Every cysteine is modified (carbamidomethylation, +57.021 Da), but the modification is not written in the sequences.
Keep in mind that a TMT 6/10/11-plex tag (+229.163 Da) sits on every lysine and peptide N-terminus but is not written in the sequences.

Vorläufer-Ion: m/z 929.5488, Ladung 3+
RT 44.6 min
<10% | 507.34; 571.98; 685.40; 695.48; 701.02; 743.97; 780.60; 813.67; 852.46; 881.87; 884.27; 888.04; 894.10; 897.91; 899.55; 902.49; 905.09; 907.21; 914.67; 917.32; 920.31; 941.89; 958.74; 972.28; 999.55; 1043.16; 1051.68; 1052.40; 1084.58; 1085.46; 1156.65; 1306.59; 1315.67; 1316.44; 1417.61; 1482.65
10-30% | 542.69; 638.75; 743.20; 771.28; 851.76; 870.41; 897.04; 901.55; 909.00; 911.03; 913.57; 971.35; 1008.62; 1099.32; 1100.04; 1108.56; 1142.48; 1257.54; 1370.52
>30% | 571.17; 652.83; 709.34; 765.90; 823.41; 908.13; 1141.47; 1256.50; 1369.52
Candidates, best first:
1) QKALNAGYILN[+0.9840]GLTVSIPGLER (60%)
Measured neutral mass: 2785.625 Da
Peaks accounted for: 571.17: y5, 771.28: y7, 870.41: y8, 971.35: y9, 1141.47: y11, 1256.50: y12, 1369.52: y13, 685.40: y13++, 1482.65: y14, 507.34: b5++, 652.83: b8++, 1417.61: b9, 709.34: b9++, 765.90: b10++, 908.13: b13++, 1008.62: b15++, 1108.56: b17++, 1306.59: b21++, 999.55: b15-H2O++, 542.69: b6++ or y10++, 823.41: y15++ or b11++, 851.76: y16++ or b12++, 1100.04: b17-NH3++ or b17-H2O++, 571.98: y5 isotope, 972.28: y9 isotope, 1142.48: y11 isotope, 1257.54: y12 isotope, 1370.52: y13 isotope

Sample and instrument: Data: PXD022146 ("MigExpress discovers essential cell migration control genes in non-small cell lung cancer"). Biological source: Homo sapiens. The sample: material: cultured cells (cell lysate); medium: RPMI with 10% FBS. Digestion of the proteins employed trypsin. Run on Orbitrap Fusion Lumos, fragmented with CID. Expect fragment mass errors of up to 0.5 m/z.